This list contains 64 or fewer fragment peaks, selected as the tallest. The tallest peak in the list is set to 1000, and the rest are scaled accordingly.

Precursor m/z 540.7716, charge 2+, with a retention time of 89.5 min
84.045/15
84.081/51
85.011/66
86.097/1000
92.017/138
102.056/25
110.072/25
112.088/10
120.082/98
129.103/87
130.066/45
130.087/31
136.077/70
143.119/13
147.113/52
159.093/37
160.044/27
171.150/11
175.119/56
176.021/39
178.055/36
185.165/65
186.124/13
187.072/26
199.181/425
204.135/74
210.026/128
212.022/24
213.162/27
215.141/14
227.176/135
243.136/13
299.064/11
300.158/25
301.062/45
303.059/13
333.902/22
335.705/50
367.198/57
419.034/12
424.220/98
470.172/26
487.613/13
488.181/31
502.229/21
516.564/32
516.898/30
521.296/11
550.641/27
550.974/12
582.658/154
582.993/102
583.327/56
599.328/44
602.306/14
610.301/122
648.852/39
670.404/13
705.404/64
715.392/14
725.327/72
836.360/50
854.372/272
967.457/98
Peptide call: LLEDWGYGK
How sure: almost certain
Formula: C51H73N11O15
Calculated monoisotopic mass: 1079.5288 Da
Error: -0.1 ppm
Precursor neutral mass: 1079.529 Da
Residues the ladder does not order: none
Fragment annotation: 84.045 is immonium E-18, 84.081 is immonium K-17, 86.097 is immonium L/I, 102.056 is immonium E, 129.103 is y1-18, 130.087 is y1-17, 136.077 is immonium Y, 147.113 is y1, 159.093 is immonium W, 186.124 is y2-18, 199.181 is a2, 204.135 is y2, 215.141 is internal-LE-28, 227.176 is b2, 243.136 is internal-LE, 367.198 is y3, 424.220 is y4, 488.181 is internal-EDWG, 610.301 is y5, 725.327 is y6, 836.360 is y7-18, 854.372 is y7, 967.457 is y8

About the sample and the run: Peptides were generated by digestion with trypsin. Tandem mass spectra were obtained on Q Exactive.